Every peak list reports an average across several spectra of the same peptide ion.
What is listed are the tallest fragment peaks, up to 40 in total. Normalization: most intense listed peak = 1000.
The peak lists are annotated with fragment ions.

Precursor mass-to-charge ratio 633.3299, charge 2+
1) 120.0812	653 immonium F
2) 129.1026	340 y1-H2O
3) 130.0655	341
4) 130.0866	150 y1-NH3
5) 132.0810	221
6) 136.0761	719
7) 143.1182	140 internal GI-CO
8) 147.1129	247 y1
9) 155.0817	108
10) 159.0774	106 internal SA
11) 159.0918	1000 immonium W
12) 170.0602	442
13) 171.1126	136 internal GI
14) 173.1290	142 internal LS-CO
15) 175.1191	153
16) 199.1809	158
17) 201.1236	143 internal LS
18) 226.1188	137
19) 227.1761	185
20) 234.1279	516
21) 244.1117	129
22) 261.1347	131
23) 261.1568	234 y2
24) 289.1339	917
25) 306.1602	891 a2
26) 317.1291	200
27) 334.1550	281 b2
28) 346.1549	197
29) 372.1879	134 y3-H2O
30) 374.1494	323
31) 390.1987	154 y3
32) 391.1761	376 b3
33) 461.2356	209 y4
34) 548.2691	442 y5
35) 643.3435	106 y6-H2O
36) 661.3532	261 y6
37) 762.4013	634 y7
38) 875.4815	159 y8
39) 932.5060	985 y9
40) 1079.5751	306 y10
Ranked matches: {"WFGITLSAENK": "99%"}
Modified residues: none | Molecular formula: C59H88N14O17 | Stretches of unproven order: none

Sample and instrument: This sample is of Escherichia coli origin. Which fragmentation method? HCD.